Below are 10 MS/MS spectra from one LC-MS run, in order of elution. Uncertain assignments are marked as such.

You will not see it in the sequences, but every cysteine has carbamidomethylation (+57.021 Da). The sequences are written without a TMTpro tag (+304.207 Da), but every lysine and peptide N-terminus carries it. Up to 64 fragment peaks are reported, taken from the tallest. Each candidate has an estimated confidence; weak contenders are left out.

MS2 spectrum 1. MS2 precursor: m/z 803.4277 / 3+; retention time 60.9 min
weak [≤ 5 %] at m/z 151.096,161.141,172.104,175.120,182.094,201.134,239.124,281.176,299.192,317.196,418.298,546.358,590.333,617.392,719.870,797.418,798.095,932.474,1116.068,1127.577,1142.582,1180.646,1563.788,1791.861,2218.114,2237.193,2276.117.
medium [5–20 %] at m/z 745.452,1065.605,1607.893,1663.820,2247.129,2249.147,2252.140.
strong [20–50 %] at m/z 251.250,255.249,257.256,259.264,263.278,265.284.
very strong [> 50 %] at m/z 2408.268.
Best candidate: LQAQPEGAEDGTEGGGKR
Est. probability: 0.90
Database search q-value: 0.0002; Order not shown by the fragments: P5-E9, G11-K17
Explained peaks: 175.120: y1; 1065.605: y8; 1180.646: y9; 1663.820: y14; 1791.861: y15; 418.298: b1; 546.358: b2; 617.392: b3; 745.452: b4; 797.418: prec-H2O^3; 2408.268: prec

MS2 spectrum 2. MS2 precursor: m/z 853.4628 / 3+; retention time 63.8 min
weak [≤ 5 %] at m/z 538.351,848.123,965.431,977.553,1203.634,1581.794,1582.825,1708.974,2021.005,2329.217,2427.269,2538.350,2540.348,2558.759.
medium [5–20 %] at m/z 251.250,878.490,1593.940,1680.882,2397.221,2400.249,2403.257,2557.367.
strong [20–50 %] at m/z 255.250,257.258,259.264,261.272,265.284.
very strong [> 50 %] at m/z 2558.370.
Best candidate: EQCQDPSKVPNESK
Est. probability: 0.90
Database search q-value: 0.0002; Order not shown by the fragments: E1-Q4, P6-K8, P10-E12, S13-K14
Explained peaks: 538.351: y2; 878.490: y5; 977.553: y6; 1593.940: y9; 1708.974: y10; 965.431: b5; 1581.794: b8; 1680.882: b9; 2021.005: b12; 2558.370: prec

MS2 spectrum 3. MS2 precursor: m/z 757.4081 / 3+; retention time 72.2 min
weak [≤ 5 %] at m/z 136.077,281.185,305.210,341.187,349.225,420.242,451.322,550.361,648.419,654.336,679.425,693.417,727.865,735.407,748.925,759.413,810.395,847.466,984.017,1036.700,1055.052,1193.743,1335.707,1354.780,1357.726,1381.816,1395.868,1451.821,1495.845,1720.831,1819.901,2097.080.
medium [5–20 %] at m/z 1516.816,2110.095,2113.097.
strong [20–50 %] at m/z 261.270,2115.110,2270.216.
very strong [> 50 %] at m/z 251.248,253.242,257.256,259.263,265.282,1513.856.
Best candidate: DAYCSEEKEVK
Est. probability: 0.90
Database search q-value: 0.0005; Order not shown by the fragments: A2-Y3, C4-K8
Explained peaks: 451.322: y1; 679.425: y3; 420.242: b1; 654.336: b3; 1720.831: b9; 1819.901: b10; 2270.216: prec; 136.077: immonium Y

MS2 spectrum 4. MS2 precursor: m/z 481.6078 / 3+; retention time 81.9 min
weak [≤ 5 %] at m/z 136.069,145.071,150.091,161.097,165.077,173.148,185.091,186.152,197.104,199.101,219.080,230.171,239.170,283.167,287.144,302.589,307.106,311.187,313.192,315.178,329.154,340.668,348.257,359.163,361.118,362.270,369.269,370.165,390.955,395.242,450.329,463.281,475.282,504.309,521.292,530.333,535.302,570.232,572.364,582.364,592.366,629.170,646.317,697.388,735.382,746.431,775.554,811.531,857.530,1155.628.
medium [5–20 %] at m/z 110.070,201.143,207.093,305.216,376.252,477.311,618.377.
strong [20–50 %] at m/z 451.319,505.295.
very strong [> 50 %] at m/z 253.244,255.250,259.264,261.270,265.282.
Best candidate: AEIQDMK
Est. probability: 0.90
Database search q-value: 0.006; Order not shown by the fragments: none
Explained peaks: 451.319: y1; 582.364: y2; 697.388: y3; 376.252: b1; 505.295: b2; 618.377: b3; 746.431: b4; 283.167: y2-NH3^2; 348.257: a1; 305.216: whole tag

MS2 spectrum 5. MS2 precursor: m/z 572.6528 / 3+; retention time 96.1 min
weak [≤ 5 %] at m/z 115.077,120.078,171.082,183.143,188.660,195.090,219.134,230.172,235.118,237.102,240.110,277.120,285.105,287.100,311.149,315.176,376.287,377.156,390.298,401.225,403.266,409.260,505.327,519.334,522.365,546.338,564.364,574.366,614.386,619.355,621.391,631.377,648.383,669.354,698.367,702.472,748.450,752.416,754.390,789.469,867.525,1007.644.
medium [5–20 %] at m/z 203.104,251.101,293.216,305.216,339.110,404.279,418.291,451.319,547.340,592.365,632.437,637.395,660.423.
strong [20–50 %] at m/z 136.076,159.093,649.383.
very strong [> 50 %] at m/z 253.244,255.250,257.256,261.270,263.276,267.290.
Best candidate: VTSGVSEDWK
Est. probability: 0.90
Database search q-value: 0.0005; Order not shown by the fragments: S6-E7
Explained peaks: 451.319: y1; 637.395: y2; 752.416: y3; 404.279: b1; 505.327: b2; 592.365: b3; 649.383: b4; 748.450: b5; 631.377: b4-H2O; 376.287: a1; 564.364: a3; 159.093: immonium W

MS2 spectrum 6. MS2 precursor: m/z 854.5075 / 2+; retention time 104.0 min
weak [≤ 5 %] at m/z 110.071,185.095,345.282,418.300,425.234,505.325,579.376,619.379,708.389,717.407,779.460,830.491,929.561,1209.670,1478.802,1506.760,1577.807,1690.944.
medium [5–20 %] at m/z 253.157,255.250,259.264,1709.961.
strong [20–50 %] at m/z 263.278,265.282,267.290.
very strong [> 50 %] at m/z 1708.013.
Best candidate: LSPDIVAEQK
Est. probability: 0.90
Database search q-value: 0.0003; Order not shown by the fragments: P3-D4, A7-E8, Q9-K10
Explained peaks: 579.376: y2; 779.460: y4; 418.300: b1; 505.325: b2; 717.407: b4; 830.491: b5; 929.561: b6; 1708.013: prec

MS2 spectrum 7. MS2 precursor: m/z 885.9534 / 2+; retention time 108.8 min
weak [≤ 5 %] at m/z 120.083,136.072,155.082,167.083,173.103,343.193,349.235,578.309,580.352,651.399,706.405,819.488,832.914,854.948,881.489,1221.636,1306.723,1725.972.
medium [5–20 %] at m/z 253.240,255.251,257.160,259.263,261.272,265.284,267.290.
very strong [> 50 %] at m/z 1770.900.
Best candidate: GTDFPSTFEVGPGR
Est. probability: 0.60
Explained peaks: 578.309: b3; 1770.900: prec; 120.083: immonium F

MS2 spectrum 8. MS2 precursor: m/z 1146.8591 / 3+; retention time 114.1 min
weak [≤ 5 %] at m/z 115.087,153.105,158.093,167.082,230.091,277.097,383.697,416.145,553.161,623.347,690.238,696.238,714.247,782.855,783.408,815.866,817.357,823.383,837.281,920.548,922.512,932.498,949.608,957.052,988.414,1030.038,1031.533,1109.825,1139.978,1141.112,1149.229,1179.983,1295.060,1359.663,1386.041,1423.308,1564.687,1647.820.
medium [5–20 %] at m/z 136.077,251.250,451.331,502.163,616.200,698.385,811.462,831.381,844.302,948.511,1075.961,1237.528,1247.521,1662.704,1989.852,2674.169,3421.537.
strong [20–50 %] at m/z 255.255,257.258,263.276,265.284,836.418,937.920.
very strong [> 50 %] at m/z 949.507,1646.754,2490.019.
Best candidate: SCVNAIPDQCDPMPCNEDGYLSCK
Est. probability: 0.90
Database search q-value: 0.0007; Order not shown by the fragments: S1-N4, P7-C10, P12-M13, P14-D18, G19-Y20, S22-K24
Explained peaks: 698.385: y3; 811.462: y4; 1031.533: y6; 1646.754: y11; 937.920: y13^2; 1989.852: y14; 2490.019: y18; 2674.169: y20; 836.418: b5; 949.507: b6; 1564.687: b11; 623.347: a3; 616.200: internal PDQCD; 136.077: immonium Y

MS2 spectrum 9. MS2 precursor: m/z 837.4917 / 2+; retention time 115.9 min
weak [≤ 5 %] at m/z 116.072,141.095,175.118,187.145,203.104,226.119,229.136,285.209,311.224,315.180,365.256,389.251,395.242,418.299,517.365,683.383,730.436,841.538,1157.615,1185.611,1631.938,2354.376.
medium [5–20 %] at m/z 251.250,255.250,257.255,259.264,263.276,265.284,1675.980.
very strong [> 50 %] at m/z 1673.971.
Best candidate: IVPQVETVDTLR
Est. probability: 0.90
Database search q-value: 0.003; Order not shown by the fragments: P3-V5, E6-D9, T10-L11
Explained peaks: 175.118: y1; 389.251: y3; 1157.615: y10; 418.299: b1; 517.365: b2; 841.538: b5; 1673.971: prec

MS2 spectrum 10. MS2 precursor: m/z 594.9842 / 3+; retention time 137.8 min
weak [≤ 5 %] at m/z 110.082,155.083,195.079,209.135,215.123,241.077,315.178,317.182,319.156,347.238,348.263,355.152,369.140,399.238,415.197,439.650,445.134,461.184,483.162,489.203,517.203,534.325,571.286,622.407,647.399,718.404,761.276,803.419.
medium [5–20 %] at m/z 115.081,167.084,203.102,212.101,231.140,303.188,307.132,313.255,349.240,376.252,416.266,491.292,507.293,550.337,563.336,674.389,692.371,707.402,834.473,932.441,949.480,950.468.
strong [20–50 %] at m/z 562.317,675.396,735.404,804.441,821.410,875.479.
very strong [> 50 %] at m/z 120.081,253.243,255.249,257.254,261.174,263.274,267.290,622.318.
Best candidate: AMDLVQEEFLQR
Est. probability: 0.99
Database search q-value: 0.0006; Order not shown by the fragments: L10-R12
Explained peaks: 416.266: y3; 563.336: y4; 692.371: y5; 821.410: y6; 949.480: y7; 376.252: b1; 507.293: b2; 622.318: b3; 735.404: b4; 834.473: b5; 399.238: y3-NH3; 803.419: y6-H2O; 932.441: y7-NH3; 348.263: a1; 120.081: immonium F

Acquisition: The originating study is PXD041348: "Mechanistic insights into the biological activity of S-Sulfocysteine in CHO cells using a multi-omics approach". Origin (species): Cricetulus griseus. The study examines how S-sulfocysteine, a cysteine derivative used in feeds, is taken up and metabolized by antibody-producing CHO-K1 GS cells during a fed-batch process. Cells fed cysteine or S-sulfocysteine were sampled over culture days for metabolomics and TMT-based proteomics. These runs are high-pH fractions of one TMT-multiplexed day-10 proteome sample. The proteins had been digested by trypsin. Instrument of acquisition: timsTOF Pro.